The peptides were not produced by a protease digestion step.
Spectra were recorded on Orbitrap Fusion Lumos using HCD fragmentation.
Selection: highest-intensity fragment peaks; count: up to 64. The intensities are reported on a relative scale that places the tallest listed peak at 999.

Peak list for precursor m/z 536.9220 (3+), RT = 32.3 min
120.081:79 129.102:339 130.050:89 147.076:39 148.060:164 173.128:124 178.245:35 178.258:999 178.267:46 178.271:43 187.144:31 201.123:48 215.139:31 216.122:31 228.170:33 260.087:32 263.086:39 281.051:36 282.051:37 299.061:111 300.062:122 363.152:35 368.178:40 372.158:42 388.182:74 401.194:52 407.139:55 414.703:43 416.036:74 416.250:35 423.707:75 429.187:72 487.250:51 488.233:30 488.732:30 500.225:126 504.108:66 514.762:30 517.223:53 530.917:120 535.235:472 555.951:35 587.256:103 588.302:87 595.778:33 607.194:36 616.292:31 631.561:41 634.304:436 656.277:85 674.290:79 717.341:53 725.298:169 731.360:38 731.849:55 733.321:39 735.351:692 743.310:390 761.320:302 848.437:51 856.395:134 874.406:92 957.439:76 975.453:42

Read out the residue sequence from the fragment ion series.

Precursor record: m/z 536.9220 | charge 3+ | neutral mass 1607.744 Da.

Starting from water plus a proton (19.018), the y series reads from the C-terminus:
y1 148.060: +129.042 = E
y2 263.086: +115.026 = D
y4 407.139: +144.053 = possibly G + S
y5 535.235: +128.096 = K
y6 634.304: +99.069 = V
y7 735.351: +101.047 = T
y8 848.437: +113.086 = L/I
What is left from the last y ion to MH+: 760.31 = a gap, not read here

b ions, from the N-terminus, starting at a proton (1.007):
b? 429.187: +428.180 = a gap, not read here
b? 500.225: +71.038 = A
b? 587.256: +87.031 = S
b? 674.290: +87.034 = S
b? 761.320: +87.030 = S
b? 874.406: +113.086 = L/I
b? 975.453: +101.047 = T

Reading, N- to C-terminus: [428.180]ASSSLTVK[144.053]DE (unresolved stretches are given as masses). Leu and Ile weigh the same, so both are written L.

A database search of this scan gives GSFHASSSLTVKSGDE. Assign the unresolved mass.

GSFH accounts for the 428.180 gap (calc. 428.181).
SG accounts for the 144.053 gap (calc. 144.053).
The whole peptide comes to 1607.743 Da, against 1607.744 measured.

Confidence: very high
Interpreted peaks:
imm F 120.081
y1-H2O 130.050
y1 148.060
int(SL-CO) 173.128
int(LT-CO) 187.144
int(SL) 201.123
int(LT) 215.139
int(VK) 228.170
int(SGD) 260.087
y2 263.086
y7^2 368.178
b8-H2O^2 372.158
int(KSGD) 388.182
a4 401.194
y4 407.139
int(TVKS) 416.250
b4 429.187
b10^2 488.233
b10^2+i 488.732
b5 500.225
y5-H2O 517.223
precursor-H2O^3 530.917
y5 535.235
b6 587.256
y6-H2O 616.292
y6 634.304
b7-H2O 656.277
b7 674.290
y7-H2O 717.341
b15^2 731.360
a8 733.321
y7 735.351
b8-H2O 743.310
b8 761.320
y8 848.437
b9-H2O 856.395
b9 874.406
b10-H2O 957.439
b10 975.453